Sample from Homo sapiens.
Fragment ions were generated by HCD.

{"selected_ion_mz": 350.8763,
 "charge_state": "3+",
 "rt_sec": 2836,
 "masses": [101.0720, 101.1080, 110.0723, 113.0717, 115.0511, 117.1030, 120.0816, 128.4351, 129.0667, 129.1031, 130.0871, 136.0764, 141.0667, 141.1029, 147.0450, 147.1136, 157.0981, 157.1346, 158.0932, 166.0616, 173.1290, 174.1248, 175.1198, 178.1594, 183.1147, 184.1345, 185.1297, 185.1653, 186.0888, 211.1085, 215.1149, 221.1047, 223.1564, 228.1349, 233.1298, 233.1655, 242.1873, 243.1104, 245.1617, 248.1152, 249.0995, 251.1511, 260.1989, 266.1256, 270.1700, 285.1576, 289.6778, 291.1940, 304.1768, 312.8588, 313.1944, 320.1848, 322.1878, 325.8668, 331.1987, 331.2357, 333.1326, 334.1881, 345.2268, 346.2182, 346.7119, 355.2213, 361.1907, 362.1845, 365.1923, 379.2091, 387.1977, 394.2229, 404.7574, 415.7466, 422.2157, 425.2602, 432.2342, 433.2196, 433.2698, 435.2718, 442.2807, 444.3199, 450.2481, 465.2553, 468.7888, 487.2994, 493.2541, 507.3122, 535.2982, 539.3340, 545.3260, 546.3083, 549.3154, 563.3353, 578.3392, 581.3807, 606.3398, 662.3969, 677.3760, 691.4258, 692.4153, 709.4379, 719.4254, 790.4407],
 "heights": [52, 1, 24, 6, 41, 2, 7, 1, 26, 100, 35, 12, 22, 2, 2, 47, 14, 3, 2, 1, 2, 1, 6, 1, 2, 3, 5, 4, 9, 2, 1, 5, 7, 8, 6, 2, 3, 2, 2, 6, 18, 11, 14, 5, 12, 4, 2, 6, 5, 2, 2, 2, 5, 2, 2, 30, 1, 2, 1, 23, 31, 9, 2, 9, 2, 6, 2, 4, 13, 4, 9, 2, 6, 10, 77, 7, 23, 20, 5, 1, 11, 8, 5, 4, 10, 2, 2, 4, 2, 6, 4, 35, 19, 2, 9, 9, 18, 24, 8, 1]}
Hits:
1. GGAGVQHIALK (0.99)
Molecular formula: C46H79N15O13 | Mass error: +8.4 ppm | Backbone bonds with an ion: 9 of 10 | Protein: 4-hydroxyphenylpyruvate dioxygenase (HPD, P32754) | Species: Homo sapiens
Identified fragments: 101.0720 immonium Q | 101.1080 immonium K | 110.0723 immonium H | 115.0511 b2 | 129.0667 int GA | 129.1031 y1-H2O | 130.0871 y1-NH3 | 147.1136 y1 | 157.0981 int GV | 157.1346 int IA-CO | 158.0932 a3 | 185.1297 int IA | 186.0888 b3 | 215.1149 a4 | 223.1564 int HI-CO | 228.1349 int VQ | 242.1873 y2-H2O | 243.1104 b4 | 251.1511 int HI | 260.1989 y2 | 266.1256 int QH | 285.1576 int GVQ | 291.1940 y5²⁺ | 312.8588 y9³⁺ | 322.1878 int HIA | 331.2357 y3 | 346.7119 y6-NH3²⁺ | 355.2213 y6²⁺ | 379.2091 int QHI | 404.7574 y7²⁺ | 422.2157 int GVQH | 433.2698 y8²⁺ | 435.2718 int HIAL | 444.3199 y4 | 450.2481 int QHIA | 468.7888 y9²⁺ | 581.3807 y5 | 692.4153 y6-NH3 | 709.4379 y6